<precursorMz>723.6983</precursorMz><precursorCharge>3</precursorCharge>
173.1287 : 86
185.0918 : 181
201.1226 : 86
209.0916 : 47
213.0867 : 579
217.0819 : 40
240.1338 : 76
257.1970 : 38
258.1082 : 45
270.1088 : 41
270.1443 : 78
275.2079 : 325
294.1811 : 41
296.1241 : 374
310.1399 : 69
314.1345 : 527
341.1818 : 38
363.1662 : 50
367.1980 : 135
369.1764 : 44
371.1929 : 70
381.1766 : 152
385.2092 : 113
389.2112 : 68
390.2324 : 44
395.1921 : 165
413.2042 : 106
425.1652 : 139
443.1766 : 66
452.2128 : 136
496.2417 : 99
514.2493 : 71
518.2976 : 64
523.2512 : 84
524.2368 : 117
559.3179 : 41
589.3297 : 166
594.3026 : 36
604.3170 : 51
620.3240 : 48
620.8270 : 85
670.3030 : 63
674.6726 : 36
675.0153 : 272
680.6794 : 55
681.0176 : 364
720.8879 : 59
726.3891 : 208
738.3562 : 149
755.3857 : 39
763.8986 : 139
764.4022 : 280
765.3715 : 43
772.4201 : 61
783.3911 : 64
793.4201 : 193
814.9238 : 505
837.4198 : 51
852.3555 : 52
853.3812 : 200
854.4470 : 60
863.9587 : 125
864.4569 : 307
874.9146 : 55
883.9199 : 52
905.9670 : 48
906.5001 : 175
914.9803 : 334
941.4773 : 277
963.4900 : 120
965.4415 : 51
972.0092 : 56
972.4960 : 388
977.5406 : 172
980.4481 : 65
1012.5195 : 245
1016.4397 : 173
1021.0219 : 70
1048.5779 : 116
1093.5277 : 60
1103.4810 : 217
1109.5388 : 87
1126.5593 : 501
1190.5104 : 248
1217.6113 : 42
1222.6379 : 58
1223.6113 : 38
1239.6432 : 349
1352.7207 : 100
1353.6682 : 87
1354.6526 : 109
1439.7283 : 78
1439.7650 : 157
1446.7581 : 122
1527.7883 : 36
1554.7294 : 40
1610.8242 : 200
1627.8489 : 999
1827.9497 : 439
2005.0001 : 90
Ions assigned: 275.2079 (y2 +KK) | 390.2324 (y3 +D) | 518.2976 (y4 +Q) | 589.3297 (y5 +A) | 726.3891 (y6 +H) | 854.4470 (y7 +Q) | 941.4773 (y8 +S) | 1012.5195 (y9 +A) | 1126.5593 (y10 +N) | 1239.6432 (y11 +L) | 620.3240 (y11(2+)) | 1352.7207 (y12 +I) | 1439.7650 (y13 +S) | 763.8986 (y14(2+) +S) | 1627.8489 (y15 +T) | 863.9587 (y16(2+) +V) | 1827.9497 (y17 +T) | 680.6794 (y19(3+) +PD) | 443.1766 (b4) | 257.1970 (y2-H2O) | 837.4198 (y7-NH3) | 1109.5388 (y10-NH3) | 755.3857 (y14-NH3(2+)) | 1610.8242 (y15-NH3) | 905.9670 (y17-NH3(2+)) | 963.4900 (y18-NH3(2+)) | 209.0916 (b2-H2O) | 425.1652 (b4-H2O) | 524.2368 (b5-H2O) | 314.1345 (a3) | 173.1287 (internal TV-CO) | 185.0918 (internal PD-CO) | 201.1226 (internal TV) | 213.0867 (internal PD) | 217.0819 (internal DT) | 413.2042 (internal PDTV) | 514.2493 (internal PDTVT)
Match: [+42.0106]-SPDTVTSSILNASQHAQDKK
Confidence in the match: 0.99
Mods: acetylation on the N-terminus; Chemical formula: C90H149N27O35; Calculated mass: 2168.0709 Da; Precursor error: +1.0 ppm; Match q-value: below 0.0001; Protein's organism: Sordaria macrospora; Residues whose order the peaks leave open: P2-D3

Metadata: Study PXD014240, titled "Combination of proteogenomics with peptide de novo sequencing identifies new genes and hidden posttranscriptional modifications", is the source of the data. Source organism: Sordaria macrospora. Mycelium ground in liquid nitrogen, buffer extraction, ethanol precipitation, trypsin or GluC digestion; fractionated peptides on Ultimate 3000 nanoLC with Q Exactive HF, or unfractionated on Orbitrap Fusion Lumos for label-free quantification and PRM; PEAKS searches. Recorded for this sample: strain: R19027 (wild type); genotype: wild type; genome: PRJNA391581; material: mycelium; time: 7 days; medium: BMM liquid medium; method: trypsin digestion, pH 8. The proteins underwent trypsin digestion.